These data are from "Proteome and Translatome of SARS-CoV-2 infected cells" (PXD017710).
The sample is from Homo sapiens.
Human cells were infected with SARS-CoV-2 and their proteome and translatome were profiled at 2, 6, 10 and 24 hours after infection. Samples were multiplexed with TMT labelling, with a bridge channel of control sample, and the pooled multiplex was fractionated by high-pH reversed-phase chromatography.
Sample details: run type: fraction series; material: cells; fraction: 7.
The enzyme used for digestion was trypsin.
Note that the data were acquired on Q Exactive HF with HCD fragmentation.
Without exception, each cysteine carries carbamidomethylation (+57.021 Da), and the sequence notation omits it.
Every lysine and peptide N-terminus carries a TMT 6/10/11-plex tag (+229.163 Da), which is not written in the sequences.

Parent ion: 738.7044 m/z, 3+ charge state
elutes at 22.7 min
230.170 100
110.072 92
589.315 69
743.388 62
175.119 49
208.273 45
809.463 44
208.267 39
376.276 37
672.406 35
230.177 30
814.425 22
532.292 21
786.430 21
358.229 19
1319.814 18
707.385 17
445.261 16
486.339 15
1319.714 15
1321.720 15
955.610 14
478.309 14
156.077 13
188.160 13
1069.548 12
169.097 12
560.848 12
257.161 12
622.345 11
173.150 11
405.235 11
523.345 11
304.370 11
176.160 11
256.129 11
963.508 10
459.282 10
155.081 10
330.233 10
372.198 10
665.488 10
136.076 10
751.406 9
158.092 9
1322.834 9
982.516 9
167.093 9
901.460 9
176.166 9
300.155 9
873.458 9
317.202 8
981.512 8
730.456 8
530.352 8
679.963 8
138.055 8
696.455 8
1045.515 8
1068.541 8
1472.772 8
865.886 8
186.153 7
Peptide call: QSSGPGASSGTSGDHGELVVR
Estimated probability: 0.99
Mods: only the fixed ones | Chemical formula: C87[13C]4H149N28[15N]O35 | Precursor error: +1.7 ppm | Intensity explained: 57% | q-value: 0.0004 | Source protein: Isoform 3 of Elongation factor 1-delta (EEF1D, P29692-3) | Residues: 39-59 | Species: Homo sapiens | Precursor neutral mass: 2213.091 Da | Order not fixed by the main ion series: P5-G6, S9-G10, G13-D14, G16-E17, L18-V20
Explained peaks:
175.119 → y1 +R
486.339 → y4 +LVV
672.406 → y6 +GE
809.463 → y7 +H
405.235 → y7++
981.512 → y9 +GD
1068.541 → y10 +S
358.229 → b1 +Q
445.261 → b2 +S
532.292 → b3 +S
589.315 → b4 +G
743.388 → b6 +PG
814.425 → b7 +A
901.460 → b8 +S
1045.515 → b10 +SG
158.092 → y1-NH3
257.161 → y2-NH3
963.508 → y9-H2O
330.233 → a1
786.430 → a7
873.458 → a8
155.081 → int(GP)
300.155 → int(GEL)
110.072 → immonium H
230.170 → tag ion
982.516 → y9 isotope